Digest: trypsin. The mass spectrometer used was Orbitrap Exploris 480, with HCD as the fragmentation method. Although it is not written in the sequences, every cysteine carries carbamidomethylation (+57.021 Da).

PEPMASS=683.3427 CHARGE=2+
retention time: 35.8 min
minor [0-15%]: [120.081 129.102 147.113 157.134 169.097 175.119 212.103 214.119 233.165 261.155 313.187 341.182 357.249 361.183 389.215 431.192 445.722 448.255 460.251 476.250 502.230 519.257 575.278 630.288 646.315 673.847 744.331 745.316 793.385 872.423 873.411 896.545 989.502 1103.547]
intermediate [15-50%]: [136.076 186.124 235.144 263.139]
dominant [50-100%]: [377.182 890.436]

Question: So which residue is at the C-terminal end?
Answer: Lysine (K)

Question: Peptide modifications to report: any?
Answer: None to report.

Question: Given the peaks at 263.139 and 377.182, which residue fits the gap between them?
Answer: The residue matching the gap of 114.043 is asparagine (N), residue mass 114.043.

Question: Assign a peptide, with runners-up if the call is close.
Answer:
#1 YVNVPFADAQNK: 99%

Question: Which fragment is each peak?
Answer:
imm F	120.081
y1-H2O	129.102
imm Y	136.076
y1	147.113
int. VN-CO	186.124
int. VN	214.119
a2	235.144
y2	261.155
b2	263.139
int. VNV	313.187
b3	377.182
y3	389.215
int. PFAD	431.192
y8(2+)	445.722
a4	448.255
y4	460.251
b4	476.250
int. PFADA	502.230
y5	575.278
int. PFADAQ	630.288
y6	646.315
y7	793.385
y8-H2O	872.423
y8-NH3	873.411
y8	890.436
y9	989.502
y10	1103.547

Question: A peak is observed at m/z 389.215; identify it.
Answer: m/z 389.215: y3, the last 3 residues (QNK), charge 1+.

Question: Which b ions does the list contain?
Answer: b2, b3 and b4.

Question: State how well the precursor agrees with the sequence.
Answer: Theoretical m/z 683.3435; mass error -1.2 ppm.